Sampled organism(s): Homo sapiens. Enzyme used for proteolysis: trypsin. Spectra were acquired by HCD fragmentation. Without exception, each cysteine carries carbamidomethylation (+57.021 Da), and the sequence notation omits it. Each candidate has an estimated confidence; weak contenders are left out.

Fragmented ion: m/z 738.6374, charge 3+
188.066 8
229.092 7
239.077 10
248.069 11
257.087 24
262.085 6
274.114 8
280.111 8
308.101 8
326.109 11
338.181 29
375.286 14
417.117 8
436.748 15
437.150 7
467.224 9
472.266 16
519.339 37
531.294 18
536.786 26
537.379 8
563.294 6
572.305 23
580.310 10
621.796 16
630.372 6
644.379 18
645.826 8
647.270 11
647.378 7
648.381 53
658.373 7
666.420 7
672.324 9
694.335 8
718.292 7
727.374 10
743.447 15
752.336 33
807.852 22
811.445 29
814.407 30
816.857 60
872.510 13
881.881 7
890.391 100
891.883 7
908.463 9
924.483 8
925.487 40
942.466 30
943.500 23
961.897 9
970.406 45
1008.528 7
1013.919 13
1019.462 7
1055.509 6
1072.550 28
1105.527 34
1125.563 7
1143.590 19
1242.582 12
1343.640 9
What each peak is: y2 +YR 338.181; y3 +E 467.224; y4 +L 580.310; y5 +F 727.374; y6 +S 814.407; y7 +Q 942.466; y8 +Y 1105.527; y9 +H 1242.582; y9^2 621.796; y10 +T 1343.640; y10^2 672.324; y11^2 +C 752.336; y12^2 +E 816.857; y13^2 +F 890.391; y14^2 +C 970.406; y14^3 647.270; y15^2 +S 1013.919; b2 +(+43.01)-GS 188.066; y12-H2O^2 807.852; y13-NH3^2 881.881; y14-NH3^2 961.897; b3-H2O 257.087; b4-H2O 417.117; int(SC) 248.069; int(CT) 262.085; int(CFE) 437.150
Possible peptides:
  (+43.01)-GSSCFECTHYQSFLEYR | 99%
Formula: C95H132N26O32S2 | Precursor error: -1.7 ppm | Share of listed intensity explained: 50% | Bonds covered: 14 of 16 | Species: Homo sapiens | Observed mass: 2212.890 Da | Order not shown by the fragments: G1-S2, Y16-R17